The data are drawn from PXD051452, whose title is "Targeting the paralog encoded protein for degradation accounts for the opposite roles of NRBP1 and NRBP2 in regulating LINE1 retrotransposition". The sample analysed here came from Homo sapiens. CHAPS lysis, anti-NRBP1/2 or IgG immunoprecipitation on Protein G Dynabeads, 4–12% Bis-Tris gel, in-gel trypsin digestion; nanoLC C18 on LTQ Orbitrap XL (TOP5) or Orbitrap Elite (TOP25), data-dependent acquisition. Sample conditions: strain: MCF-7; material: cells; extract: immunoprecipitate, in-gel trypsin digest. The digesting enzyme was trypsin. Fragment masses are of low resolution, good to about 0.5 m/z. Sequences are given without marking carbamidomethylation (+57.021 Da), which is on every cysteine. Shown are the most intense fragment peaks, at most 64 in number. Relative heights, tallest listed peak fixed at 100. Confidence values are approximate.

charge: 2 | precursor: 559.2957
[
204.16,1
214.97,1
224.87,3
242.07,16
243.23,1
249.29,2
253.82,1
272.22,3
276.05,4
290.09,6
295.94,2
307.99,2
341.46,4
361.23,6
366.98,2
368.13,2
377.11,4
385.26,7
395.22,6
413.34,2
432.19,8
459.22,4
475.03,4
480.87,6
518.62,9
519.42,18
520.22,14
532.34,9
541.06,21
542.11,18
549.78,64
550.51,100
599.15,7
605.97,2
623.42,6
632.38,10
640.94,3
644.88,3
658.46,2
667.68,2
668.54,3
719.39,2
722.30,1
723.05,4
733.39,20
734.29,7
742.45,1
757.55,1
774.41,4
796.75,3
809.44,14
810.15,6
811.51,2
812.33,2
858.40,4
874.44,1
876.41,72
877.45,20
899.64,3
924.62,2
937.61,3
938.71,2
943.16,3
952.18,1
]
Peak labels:
m/z 290.09: y2 +DR
m/z 361.23: y3 +A
m/z 432.19: y4 +A
m/z 519.42: y5 +S
m/z 632.38: y6 +L
m/z 733.39: y7 +T
m/z 876.41: y8 +E(me)
m/z 242.07: b2 +LQ
m/z 385.26: b3 +E(me)
m/z 272.22: y2-H2O
m/z 858.40: y8-H2O
m/z 368.13: b3-NH3
m/z 811.51: b8-NH3
m/z 550.51: precursor-H2O++
m/z 734.29: y7 M+1
m/z 877.45: y8 M+1
ID: LQE(me)TLSAADR
Certainty: fairly high
Precursor error: -0.6 ppm; Bond coverage: 7 of 9; Measured neutral mass: 1116.577 Da; Stretches of unproven order: L1-Q2, D9-R10